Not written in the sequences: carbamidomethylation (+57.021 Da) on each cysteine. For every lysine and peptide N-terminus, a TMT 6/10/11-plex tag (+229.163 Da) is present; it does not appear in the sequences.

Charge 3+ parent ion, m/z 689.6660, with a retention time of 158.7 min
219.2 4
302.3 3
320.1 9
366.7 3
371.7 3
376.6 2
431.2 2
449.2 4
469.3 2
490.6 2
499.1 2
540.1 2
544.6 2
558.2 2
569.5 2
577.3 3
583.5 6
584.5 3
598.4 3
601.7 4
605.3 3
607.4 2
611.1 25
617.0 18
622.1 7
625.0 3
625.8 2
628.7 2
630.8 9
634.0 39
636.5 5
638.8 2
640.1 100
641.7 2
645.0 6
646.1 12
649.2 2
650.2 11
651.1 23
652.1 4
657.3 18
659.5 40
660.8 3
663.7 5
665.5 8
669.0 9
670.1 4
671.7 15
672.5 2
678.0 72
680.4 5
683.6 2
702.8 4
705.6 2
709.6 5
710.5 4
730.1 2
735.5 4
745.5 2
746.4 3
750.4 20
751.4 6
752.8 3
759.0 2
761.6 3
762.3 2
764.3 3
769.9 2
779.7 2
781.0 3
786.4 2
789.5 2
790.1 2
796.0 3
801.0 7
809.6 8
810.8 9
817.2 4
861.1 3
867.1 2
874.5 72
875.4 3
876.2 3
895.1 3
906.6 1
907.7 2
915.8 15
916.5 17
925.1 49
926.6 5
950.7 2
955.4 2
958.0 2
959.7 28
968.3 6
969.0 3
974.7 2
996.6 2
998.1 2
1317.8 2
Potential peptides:
1) SATSSSPGS(ph)PLHSLETSL (confidence 0.65)
2) SATSSSPGS(ph)PIHSLETSL (confidence 0.35)
The sequence fits with Ile and with Leu.
Interpreted peaks, assuming the first:
y2: 219.2
y3: 320.1
y4: 449.2
y11^2: 611.1
y12^2: 659.5
y13^2: 702.8
y14^2: 746.4
b6: 750.4
b14^2: 809.6
b15^2: 874.5
b16^2: 925.1
y12-18^2: 650.2
b12-98^2: 660.8
b16-18^2: 915.8
b17-18^2: 959.7
prec-98^3: 657.3
b6 isotope: 751.4

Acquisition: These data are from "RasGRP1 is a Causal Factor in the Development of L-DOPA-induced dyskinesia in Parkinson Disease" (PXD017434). The sample was obtained from Mus musculus. Sample details: material: striatum; treatment: L-DOPA; extract: phosphopeptide enrichment (Fe-NTA). enzyme=trypsin. The mass spectrometer used was Orbitrap Fusion, with CID as the fragmentation method. MS2 resolution: low (0.5 m/z tolerance).